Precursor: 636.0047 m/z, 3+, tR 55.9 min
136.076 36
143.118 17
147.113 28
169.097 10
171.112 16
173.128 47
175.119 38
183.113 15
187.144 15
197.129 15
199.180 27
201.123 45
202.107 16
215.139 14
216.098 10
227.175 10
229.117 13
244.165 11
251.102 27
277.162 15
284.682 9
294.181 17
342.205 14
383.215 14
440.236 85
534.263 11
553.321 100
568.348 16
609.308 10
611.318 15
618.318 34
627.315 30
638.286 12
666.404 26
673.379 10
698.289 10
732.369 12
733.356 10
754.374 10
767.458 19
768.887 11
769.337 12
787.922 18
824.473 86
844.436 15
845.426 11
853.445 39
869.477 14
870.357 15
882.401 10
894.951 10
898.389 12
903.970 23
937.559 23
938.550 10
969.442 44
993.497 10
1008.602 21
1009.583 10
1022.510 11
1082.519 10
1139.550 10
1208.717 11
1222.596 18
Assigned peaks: {"y1+": 175.119, "y3+": 383.215, "y4+": 440.236, "y5+": 553.321, "y5++": 277.162, "y6+": 666.404, "y7+": 767.458, "y8+": 824.473, "y9+": 937.559, "y10+": 1008.602, "y12+": 1208.717, "y13++": 673.379, "y16++": 787.922, "y17++": 853.445, "y18++": 903.970, "b2+": 201.123, "b7+": 698.289, "b10+": 969.442, "b11+": 1082.519, "b12+": 1139.550, "y17-H2O++": 844.436, "y18-H2O++": 894.951, "b2-H2O+": 183.113, "b13-H2O+": 1222.596, "a2+": 173.128, "int. IG-CO": 143.118, "int. IG": 171.112, "int. TI-CO": 187.144, "int. TI-H2O": 197.129, "int. II-CO": 199.180, "int. TI": 215.139, "int. II": 227.175}
Hits: {"VTMGGDHSLAIGTIIGHAR": 0.99}
PTMs: none; Molecular formula: C81H136N26O25S; Theoretical neutral mass: 1904.9891 Da; Mass error: +1.7 ppm; Matched intensity: 65%; Bond coverage: 14 of 18; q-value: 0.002; Source protein: Arginase-2, mitochondrial (Arg2, O08691); Precursor neutral mass: 1904.992 Da

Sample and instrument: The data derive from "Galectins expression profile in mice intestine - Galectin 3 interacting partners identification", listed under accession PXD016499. Species sampled: Mus musculus. Jejunum enterocyte lysates (Triton X-100/NP40); lactose-agarose pull-down with on-bead trypsin/LysC digestion, or Gal3-His Ni-NTA pull-down, SDS-PAGE band, in-gel digestion, StageTip desalting; nanoLC-MS/MS on Q Exactive HF-X or Orbitrap Fusion. Conditions of this sample: strain: C57BL/6; material: jejunum enterocytes. Digestion protease: trypsin. The peptide ions were fragmented by HCD.